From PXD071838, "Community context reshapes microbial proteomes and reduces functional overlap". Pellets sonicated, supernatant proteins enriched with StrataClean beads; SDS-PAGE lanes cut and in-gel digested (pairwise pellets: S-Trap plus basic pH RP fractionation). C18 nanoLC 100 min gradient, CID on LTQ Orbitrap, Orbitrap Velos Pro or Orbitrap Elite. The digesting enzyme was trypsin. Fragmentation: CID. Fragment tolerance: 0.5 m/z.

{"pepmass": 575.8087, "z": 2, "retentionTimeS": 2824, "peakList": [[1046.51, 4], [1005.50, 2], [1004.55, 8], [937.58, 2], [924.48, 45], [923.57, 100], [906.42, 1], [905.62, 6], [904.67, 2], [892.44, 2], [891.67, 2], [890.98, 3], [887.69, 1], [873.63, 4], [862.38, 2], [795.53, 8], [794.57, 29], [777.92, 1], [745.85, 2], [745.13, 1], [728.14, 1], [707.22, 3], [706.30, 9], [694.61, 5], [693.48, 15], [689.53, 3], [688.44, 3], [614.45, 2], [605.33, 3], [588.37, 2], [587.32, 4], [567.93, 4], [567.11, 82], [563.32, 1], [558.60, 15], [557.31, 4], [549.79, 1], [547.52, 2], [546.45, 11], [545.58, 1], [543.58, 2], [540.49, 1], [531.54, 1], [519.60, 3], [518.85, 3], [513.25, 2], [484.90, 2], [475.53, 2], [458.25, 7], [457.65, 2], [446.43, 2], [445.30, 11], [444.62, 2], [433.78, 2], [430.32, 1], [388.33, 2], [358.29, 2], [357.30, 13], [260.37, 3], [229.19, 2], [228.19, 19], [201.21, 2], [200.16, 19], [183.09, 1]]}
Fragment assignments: 200.16: a2, 228.19: b2, 260.37: y2, 357.30: b3, 358.29: b3 iso1, 388.33: y3, 445.30: y4, 446.43: y4 iso1, 458.25: b4, 518.85: y9 2+, 546.45: y5, 547.52: y5 iso1, 567.11: p-H2O 2+, 587.32: b5-H2O, 605.33: b5, 688.44: b6-H2O, 693.48: y6, 694.61: y6 iso1, 706.30: b6, 707.22: b6 iso1, 794.57: y7, 795.53: y7 iso1, 905.62: y8-H2O, 906.42: y8-H2O iso1, 923.57: y8, 924.48: y8 iso1, 1004.55: b9, 1005.50: b9 iso1
What it could be:
  NIETFTGQLK [99%]
Modifications: none | Elemental formula: C51H83N13O17 | Monoisotopic mass: 1149.6030 Da | Mass error: -0.1 ppm | Cleavages seen: 9 of 9 | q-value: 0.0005 | Protein match: Leucine--tRNA ligase (leuS, A0A1M6BID4) | Position in protein: 104-113 | Organism: Butyrivibrio fibrisolvens | Measured neutral mass: 1149.603 Da | Stretches of unproven order: none